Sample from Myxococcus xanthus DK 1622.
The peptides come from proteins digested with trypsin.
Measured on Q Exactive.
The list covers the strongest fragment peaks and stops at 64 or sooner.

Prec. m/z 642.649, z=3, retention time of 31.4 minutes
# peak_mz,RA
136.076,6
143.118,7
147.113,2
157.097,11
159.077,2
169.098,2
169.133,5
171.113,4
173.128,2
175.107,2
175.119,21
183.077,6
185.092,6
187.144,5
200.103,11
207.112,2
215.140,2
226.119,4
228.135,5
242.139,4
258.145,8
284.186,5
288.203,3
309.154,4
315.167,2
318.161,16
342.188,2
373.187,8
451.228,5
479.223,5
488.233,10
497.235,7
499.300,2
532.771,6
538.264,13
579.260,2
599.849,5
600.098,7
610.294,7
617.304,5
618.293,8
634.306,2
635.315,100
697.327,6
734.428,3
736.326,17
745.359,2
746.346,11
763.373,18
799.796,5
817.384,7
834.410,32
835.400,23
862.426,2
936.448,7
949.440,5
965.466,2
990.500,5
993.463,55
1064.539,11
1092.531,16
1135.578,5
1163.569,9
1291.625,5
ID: TTFRDDVTGVAQPSFER
P(correct): 0.99
Elemental formula: C83H128N24O29
Monoisotopic mass: 1924.9279 Da
Explained intensity: 82%
Backbone bonds with an ion: 11 of 16
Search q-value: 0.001
Protein's organism: Myxococcus xanthus
Measured neutral mass: 1924.925 Da
Order not shown by the fragments: F3-D6, F15-E16
Identified fragments:
635.315: y5
993.463: b9
834.410: y7
835.400: b7
175.119: y1
763.373: y6
736.326: b6
318.161: y5++
1092.531: b10
538.264: y4
200.103: int(AQ)
746.346: y6-NH3
1064.539: a10
157.097: int(GV)
488.233: b9-H2O++
1163.569: b11
373.187: y6-H2O++
618.293: y5-NH3
258.145: int(VTG)
497.235: b9++
817.384: b7-H2O
936.448: b8
143.118: int(VA-CO)
185.092: b2-H2O
617.304: y5-H2O
228.135: int(GVA)
451.228: y3
990.500: y9
1135.578: a11
1291.625: b12
226.119: y3++
309.154: y5-H2O++
171.113: int(VA)
745.359: y6-H2O
965.466: a9
159.077: int(TG)
175.107: a2
862.426: y15++